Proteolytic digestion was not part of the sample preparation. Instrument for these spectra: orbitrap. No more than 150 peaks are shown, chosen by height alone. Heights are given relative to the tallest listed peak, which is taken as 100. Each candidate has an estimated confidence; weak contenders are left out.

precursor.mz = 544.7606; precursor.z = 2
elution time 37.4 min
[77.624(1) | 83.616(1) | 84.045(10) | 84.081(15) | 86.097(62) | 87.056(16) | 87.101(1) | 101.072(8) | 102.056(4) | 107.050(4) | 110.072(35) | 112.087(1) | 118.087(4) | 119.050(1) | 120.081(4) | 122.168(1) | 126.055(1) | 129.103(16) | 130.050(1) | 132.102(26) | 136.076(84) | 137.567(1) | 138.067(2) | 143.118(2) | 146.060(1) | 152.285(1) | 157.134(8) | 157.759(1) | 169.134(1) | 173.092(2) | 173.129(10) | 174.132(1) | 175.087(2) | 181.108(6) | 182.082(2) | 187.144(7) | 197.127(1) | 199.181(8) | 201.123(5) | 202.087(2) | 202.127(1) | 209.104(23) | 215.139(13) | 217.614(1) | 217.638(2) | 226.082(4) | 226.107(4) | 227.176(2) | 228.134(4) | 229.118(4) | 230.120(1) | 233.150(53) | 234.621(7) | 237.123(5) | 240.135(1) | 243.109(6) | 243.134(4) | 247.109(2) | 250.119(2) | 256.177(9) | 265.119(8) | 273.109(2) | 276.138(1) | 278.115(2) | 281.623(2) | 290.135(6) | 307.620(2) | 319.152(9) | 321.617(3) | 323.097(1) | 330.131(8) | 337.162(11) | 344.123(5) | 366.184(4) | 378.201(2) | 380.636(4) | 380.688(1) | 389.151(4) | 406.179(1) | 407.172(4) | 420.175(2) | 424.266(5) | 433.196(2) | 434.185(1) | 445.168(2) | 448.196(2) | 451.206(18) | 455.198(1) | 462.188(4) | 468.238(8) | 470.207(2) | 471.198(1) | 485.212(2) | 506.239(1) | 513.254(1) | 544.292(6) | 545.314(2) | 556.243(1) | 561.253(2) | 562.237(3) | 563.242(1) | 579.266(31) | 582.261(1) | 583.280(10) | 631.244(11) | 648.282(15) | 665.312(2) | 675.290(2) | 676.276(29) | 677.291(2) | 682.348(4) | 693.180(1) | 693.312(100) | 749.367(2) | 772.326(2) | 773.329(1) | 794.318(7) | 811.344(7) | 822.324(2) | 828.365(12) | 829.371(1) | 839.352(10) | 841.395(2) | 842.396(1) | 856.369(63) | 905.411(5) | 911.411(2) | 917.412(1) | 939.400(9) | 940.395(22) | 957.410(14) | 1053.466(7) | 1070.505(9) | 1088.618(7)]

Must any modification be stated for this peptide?
No reportable modification.

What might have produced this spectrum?
HAQNQNYTL
Match confidence: 99%

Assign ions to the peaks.
Imm-Q-NH3 (84.045), Imm-L/I (86.097), Imm-N (87.056), Imm-L/I M+1 (87.101), Imm-Q (101.072), Imm-H (110.072), y1 (132.102), Imm-Y (136.076), a2 (181.108), b2 (209.104), y2-H2O (215.139), b4(2+) (226.107), y2 (233.150), int. YT-CO (237.123), int. QN (243.109), int. YT-H2O (247.109), int. NY-CO (250.119), int. YT (265.119), int. NY (278.115), b5-NH3(2+) (281.623), b5(2+) (290.135), b3-H2O (319.152), b3 (337.162), y3-H2O (378.201), b7-NH3(2+) (420.175), b4-H2O (433.196), b4 (451.206), b8-H2O(2+) (470.207), int. QNQN (485.212), b5-H2O (561.253), b5-NH3 (562.237), b5-NH3 M+1 (563.242), b5 (579.266), a6 (665.312), b6-H2O (675.290), b6-NH3 (676.276), b6 (693.312), b7-NH3 (839.352), b7 (856.369), b8-H2O (939.400), b8-NH3 (940.395), b8 (957.410)

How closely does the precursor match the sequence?
By calculation the m/z is 544.7596, which means an error of +1.8 ppm.

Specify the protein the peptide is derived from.
Myelin regulatory factor (MYRF, Q9Y2G1), residues 511 to 519.